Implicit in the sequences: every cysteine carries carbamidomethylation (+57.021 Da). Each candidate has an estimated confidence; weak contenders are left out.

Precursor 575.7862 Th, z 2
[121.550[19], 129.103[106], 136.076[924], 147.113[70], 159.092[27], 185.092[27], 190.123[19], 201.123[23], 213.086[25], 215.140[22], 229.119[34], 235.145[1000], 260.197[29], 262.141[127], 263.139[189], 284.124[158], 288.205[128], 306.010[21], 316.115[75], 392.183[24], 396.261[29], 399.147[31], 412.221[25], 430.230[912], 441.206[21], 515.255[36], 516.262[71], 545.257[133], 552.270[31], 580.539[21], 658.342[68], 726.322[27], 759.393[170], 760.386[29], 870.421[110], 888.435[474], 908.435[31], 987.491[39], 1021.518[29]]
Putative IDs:
1. YVETIDPADK, probability 99%
PTMs: none
Formula: C51H79N11O19
Calculated mass: 1149.5554 Da
Mass error: +2.2 ppm
Intensity explained: 87%
Bond coverage: 7 of 9
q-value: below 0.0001
Species: Brucella abortus
Labelled peaks: 235.145 a2, 136.076 immonium Y, 430.230 y4, 888.435 y8, 263.139 b2, 759.393 y7, 284.124 int. DPA, 545.257 y5, 262.141 y2, 870.421 y8-18, 129.103 y1-18, 147.113 y1, 658.342 y6, 229.119 int. VE, 185.092 int. DP-28, 412.221 y4-18, 213.086 int. DP, 392.183 b3, 201.123 int. VE-28, 215.140 int. TI

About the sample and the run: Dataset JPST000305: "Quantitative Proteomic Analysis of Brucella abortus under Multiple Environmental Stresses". Sample species: Brucella abortus. Sample conditions: strain: 104-M; material: cells. Digestion protease: trypsin. MS used: Q Exactive.